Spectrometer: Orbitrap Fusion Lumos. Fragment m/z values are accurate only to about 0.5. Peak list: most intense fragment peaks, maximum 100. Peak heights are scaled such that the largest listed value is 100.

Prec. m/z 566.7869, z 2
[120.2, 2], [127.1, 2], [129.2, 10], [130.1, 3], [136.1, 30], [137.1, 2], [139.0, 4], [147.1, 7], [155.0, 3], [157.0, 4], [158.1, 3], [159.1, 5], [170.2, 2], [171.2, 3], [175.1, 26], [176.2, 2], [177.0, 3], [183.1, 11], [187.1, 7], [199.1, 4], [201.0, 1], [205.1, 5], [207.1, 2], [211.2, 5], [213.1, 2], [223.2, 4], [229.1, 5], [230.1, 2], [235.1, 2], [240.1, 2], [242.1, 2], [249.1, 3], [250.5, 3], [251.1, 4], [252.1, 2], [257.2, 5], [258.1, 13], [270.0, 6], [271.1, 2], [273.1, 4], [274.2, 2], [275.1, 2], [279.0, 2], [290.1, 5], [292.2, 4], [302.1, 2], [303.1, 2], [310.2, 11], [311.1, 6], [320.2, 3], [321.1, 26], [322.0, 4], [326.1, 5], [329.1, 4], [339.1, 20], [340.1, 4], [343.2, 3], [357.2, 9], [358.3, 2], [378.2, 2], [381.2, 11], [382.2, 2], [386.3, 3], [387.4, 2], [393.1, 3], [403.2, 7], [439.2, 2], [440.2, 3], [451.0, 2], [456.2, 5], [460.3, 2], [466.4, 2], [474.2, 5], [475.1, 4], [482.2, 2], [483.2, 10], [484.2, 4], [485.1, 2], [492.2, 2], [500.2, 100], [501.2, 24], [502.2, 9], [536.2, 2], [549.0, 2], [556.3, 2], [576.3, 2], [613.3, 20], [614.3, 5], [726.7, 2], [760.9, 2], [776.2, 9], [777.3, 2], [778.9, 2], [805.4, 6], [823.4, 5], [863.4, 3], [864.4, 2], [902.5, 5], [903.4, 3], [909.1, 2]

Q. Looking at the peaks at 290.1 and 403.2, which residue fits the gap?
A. The spacing comes out at 113.1. That corresponds to leucine or isoleucine (L/I), residue mass 113.1.

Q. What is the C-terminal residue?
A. Arginine [R].

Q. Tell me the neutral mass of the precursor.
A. 1131.559 Da, i.e. (m/z − 1.00728) × 2.

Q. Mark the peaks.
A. 175.1 [y(1)] | 290.1 [y(2)] | 403.2 [y(3)] | 500.2 [y(4)] | 613.3 [y(5)] | 776.2 [y(6)] | 863.4 [y(7)] | 183.1 [b(2)] | 270.0 [b(3)] | 357.2 [b(4)] | 482.2 [y(4)-18] | 483.2 [y(4)-17] | 339.1 [b(4)-18] | 155.0 [a(2)] | 329.1 [a(4)] | 136.1 [immonium Y] | 358.3 [b(4) M+1] | 484.2 [y(4)-17 M+1] | 501.2 [y(4) M+1] | 614.3 [y(5) M+1] | 777.3 [y(6) M+1] | 864.4 [y(7) M+1]

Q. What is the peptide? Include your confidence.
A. [-17.0265]-QASSYIPLDR
Reliability: 99%